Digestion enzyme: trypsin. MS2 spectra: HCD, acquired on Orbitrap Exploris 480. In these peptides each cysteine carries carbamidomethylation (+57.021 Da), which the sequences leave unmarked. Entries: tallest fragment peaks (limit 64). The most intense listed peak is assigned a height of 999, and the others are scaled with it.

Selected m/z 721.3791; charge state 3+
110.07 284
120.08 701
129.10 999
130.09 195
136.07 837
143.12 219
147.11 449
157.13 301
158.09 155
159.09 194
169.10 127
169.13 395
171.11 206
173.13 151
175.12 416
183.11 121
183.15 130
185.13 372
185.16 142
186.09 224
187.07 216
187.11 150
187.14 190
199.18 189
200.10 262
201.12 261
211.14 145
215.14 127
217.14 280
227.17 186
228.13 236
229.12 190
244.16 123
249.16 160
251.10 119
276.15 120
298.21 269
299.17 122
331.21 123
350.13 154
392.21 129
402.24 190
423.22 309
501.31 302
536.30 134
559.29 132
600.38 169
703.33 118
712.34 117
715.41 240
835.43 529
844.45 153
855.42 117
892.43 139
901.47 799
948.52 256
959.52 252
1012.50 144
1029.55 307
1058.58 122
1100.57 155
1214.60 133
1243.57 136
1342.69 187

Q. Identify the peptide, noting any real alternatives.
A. KLMGEYLINAQGEDVVAGVR, probability 99%

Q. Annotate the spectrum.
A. 175.12 = y1, 331.21 = y3, 402.24 = y4, 501.31 = y5, 600.38 = y6, 715.41 = y7, 844.45 = y8, 901.47 = y9, 1029.55 = y10, 1100.57 = y11, 1214.60 = y12, 559.29 = b5, 835.43 = b7, 948.52 = b8, 158.09 = y1-NH3, 1012.50 = y10-NH3, 228.13 = int(VAG), 299.17 = int(INA), 136.07 = Imm-Y

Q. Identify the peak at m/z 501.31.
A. m/z 501.31 represents y5, namely the last 5 residues (VAGVR), charge 1+.